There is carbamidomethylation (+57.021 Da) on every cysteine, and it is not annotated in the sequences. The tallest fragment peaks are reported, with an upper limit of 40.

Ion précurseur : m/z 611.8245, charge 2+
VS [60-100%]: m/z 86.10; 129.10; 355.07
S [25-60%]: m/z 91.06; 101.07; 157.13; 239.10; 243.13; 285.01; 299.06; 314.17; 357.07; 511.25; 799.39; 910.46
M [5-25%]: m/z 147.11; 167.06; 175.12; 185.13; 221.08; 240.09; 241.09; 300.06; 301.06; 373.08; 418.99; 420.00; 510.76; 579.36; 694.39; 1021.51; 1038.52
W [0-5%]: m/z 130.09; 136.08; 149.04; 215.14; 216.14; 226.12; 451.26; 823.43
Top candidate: ALQSEDKYLR
Reliability: 99%
Formula: C53H87N15O18
Calculated mass: 1221.6354 Da
Error: -0.7 ppm
Matched intensity: 36%
Bonds covered: 7 of 9
Peak labels:
- y1 +R, 175.12
- y3 +YL, 451.26
- y4 +K, 579.36
- y5 +D, 694.39
- y6 +E, 823.43
- y7 +S, 910.46
- y8 +Q, 1038.52
- b2 +AL, 185.13
- y8-H2O^2, 510.76
- b5-H2O, 511.25
- a2, 157.13
- Imm-L/I, 86.10
- Imm-Q, 101.07
- Imm-Y, 136.08

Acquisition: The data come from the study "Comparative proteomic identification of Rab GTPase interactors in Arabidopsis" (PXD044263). Species sampled: Arabidopsis thaliana. Proteins were proteolysed with trypsin. For these measurements the instrument was Q Exactive.